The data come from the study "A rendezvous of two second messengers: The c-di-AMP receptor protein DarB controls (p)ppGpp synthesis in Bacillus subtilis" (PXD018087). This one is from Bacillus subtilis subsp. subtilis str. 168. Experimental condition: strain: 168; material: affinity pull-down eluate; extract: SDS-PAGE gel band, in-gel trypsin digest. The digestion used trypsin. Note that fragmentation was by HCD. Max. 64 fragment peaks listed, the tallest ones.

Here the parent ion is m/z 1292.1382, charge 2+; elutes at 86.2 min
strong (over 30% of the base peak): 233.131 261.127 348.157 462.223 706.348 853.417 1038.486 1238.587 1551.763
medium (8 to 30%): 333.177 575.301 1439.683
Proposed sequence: M[Oxidation]ISLQSDQLLEATVGQFMIEADK [fairly high]
Mods: oxidation on M1
Calculated mass: 2582.2608 Da
Intensity explained: 95%
Bonds covered: 10 of 22
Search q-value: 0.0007
Protein match: Cyclic di-AMP receptor B (darB, O31698)
Residues: 1-23
Taxon: Bacillus subtilis
Observed mass: 2582.262 Da
Matched peaks: y3 (333.177); y4 (462.223); y5 (575.301); y6 (706.348); y7 (853.417); y9 (1038.486); y11 (1238.587); y14 (1551.763); b2 (261.127); b3 (348.157); a2 (233.131)